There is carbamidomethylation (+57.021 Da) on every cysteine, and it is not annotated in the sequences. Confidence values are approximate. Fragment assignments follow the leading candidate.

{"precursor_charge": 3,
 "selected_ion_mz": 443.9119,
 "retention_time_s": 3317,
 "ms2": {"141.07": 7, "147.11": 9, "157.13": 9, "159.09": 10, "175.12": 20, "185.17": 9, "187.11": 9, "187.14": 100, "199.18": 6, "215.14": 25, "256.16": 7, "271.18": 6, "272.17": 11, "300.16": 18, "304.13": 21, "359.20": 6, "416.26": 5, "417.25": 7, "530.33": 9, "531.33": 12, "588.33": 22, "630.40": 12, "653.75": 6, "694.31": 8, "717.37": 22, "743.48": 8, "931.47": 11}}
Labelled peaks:
175.12 → y1 +R
272.17 → y2 +P
588.33 → y5 +GMK
717.37 → y6 +E
931.47 → y8 +DV
215.14 → b2 +TL
187.14 → a2
300.16 → internal LAD
Peptide matches:
- TLLADVEGMKPR, high, 99%
Modified residues: none; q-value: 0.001; Protein: Laminin subunit gamma 3 (LAMC3, F1N0T1); Protein positions: 1345-1356; Observed mass: 1328.714 Da

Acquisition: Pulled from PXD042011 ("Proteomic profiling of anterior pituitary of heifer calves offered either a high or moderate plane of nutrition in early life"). The material is from Bos taurus. Sample details: material: anterior pituitary; time: 21 weeks of age. Protease for the digest: trypsin. Mass spectrometer: Q Exactive HF. Fragmentation method: HCD.